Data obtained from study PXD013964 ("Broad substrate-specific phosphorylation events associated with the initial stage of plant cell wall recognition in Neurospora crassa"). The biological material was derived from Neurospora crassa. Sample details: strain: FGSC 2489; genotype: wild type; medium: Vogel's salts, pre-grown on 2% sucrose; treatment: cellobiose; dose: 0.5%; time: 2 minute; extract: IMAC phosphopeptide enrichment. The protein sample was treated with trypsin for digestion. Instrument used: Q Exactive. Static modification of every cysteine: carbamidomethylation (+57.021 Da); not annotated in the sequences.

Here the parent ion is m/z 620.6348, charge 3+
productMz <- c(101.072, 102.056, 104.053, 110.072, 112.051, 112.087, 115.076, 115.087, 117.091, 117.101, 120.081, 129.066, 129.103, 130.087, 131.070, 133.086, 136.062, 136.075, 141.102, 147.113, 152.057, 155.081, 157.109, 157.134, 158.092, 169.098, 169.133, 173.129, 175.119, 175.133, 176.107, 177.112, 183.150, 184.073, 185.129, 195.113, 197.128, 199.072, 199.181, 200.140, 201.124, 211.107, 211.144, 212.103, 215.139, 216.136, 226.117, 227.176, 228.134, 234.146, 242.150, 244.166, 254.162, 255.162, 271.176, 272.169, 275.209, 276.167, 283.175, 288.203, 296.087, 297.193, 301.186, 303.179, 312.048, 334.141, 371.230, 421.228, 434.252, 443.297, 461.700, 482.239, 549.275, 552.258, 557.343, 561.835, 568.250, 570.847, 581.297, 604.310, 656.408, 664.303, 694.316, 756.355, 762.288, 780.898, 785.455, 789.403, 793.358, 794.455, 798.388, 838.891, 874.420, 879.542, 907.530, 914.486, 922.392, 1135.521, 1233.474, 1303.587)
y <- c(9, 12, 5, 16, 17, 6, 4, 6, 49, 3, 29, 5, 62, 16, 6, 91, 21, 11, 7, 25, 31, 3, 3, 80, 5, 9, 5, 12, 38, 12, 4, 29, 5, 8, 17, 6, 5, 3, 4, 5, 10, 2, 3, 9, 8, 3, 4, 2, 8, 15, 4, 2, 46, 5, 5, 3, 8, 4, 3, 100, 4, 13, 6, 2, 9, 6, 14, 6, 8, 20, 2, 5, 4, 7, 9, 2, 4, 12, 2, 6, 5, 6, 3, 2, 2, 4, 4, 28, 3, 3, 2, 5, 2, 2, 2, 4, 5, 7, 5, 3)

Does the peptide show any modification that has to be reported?
Yes. Present: phosphorylation on T6.

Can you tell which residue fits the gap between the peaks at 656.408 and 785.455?
The distance between the peaks is 129.047, which fits the residue mass of glutamate (E), 129.043.

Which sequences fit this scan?
1. ALPRPT[Phospho]DDEEVNPAKK: 99%

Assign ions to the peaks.
147.113: y1
275.209: y2
443.297: y4
557.343: y5
656.408: y6
785.455: y7
185.129: b2
793.358: b14^2
129.103: y1-18
130.087: y1-17
789.403: y14-98^2
157.134: a2
102.056: imm(E)
112.087: imm(R-17)

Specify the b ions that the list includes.
b2 and b14.

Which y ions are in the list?
y1, y2, y4, y5, y6 and y7.

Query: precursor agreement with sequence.
Referenced to the computed m/z of 620.6348, the error is 0.0 ppm.